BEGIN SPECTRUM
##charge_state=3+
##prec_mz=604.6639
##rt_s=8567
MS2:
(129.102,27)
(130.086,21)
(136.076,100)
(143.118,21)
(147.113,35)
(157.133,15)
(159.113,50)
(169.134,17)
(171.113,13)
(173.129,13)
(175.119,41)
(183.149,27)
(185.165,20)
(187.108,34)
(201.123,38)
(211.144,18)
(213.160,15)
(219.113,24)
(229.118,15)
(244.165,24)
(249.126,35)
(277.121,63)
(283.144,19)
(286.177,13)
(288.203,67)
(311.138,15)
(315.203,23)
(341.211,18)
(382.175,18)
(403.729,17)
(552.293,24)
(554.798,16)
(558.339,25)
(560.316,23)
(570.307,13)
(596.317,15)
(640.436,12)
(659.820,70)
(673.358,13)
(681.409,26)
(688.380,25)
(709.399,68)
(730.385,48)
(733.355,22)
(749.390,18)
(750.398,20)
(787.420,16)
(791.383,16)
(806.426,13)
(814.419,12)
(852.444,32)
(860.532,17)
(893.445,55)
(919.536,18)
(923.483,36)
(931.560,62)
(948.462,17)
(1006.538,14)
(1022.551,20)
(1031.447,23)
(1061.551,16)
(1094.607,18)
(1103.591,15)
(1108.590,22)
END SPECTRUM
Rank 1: AAAREPIPLYGDGLNVR (0.99)
PTMs: none | Monoisotopic mass: 1810.9690 Da | Mass error: +0.5 ppm | Intensity explained: 29% | Order taken from the database: A1-P6, G13-V16
Matched peaks: {"y1 +R": 175.12, "y5": 558.34, "y6 +D": 673.36, "y7 +G": 730.39, "y8 +Y": 893.45, "y9 +L": 1006.54, "y10 +P": 1103.59, "y10²⁺": 552.29, "b6": 596.32, "b7 +I": 709.40, "b8²⁺ +P": 403.73, "b9 +L": 919.54, "b11²⁺ +YG": 570.31, "a7": 681.41, "imm(Y)": 136.08}

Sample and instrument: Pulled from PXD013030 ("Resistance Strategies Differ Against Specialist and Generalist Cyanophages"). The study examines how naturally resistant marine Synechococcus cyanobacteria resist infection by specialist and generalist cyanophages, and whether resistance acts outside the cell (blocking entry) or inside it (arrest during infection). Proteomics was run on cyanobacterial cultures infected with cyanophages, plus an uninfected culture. Sample conditions: organism: Synechococcus; treatment: uninfected. Proteins were digested with trypsin. Fragment spectra were generated by HCD and measured on Q Exactive.